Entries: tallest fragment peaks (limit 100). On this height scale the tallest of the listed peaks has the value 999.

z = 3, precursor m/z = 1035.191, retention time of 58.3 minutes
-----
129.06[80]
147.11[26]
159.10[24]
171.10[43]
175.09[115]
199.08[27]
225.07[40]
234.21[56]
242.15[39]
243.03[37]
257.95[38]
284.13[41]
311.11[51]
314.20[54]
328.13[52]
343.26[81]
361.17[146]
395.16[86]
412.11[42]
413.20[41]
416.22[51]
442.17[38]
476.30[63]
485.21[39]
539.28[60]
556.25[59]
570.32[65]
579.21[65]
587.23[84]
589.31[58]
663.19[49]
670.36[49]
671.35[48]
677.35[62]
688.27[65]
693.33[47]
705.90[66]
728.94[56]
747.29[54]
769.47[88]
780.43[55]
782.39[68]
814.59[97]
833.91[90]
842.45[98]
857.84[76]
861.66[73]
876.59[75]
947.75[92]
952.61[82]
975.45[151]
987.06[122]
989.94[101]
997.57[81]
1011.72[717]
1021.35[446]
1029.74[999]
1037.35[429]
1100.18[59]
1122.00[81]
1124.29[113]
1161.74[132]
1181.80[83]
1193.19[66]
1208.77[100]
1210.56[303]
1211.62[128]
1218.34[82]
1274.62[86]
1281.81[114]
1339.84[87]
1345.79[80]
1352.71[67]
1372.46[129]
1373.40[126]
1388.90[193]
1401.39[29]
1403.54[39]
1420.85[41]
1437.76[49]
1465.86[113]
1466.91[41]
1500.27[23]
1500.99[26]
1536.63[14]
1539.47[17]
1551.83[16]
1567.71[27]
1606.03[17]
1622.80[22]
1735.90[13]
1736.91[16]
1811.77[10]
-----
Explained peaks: 175.09 (y(1)); 361.17 (y(3)); 587.23 (y(5)); 688.27 (y(6)); 1352.71 (y(12)); 947.75 (y(17)^2+); 1011.72 (y(18)^2+); 1161.74 (y(21)^2+); 1218.34 (y(22)^2+); 1274.62 (y(23)^2+); 1388.90 (y(25)^2+); 997.57 (y(27)^3+); 328.13 (b(3)); 556.25 (b(5)); 782.39 (b(7)); 1210.56 (b(11)); 769.47 (b(14)^2+); 876.59 (b(16)^2+); 1208.77 (b(22)^2+); 1372.46 (b(25)^2+); 343.26 (y(3)-H2O); 570.32 (y(5)-NH3); 670.36 (y(6)-H2O); 311.11 (b(3)-NH3); 539.28 (b(5)-NH3); 1211.62 (b(11) 13C)
Leading candidate: NGRVEIIANDQGNRITPSYVAFTPEGER, confident, 99%
Molecular formula: C133H211N41O45; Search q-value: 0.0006; Observed mass: 3102.551 Da

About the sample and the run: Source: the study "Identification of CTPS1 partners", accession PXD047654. Species sampled: Homo sapiens. The study asks which proteins associate with the CTP synthetase CTPS1. GFP-tagged CTPS1 or GFP alone was stably expressed in CTPS1-knockout HEK293T cells and pulled down with anti-GFP beads for interactor identification by LC-MS/MS, with four independent samples per bait. Sample details: strain: HEK293T; material: cells; extract: GFP-Trap immunoprecipitate, on-bead tryptic digest. Protein cleavage by trypsin. For these measurements the instrument was Orbitrap Fusion and fragmentation was done by HCD. Fragment m/z values are accurate only to about 0.5.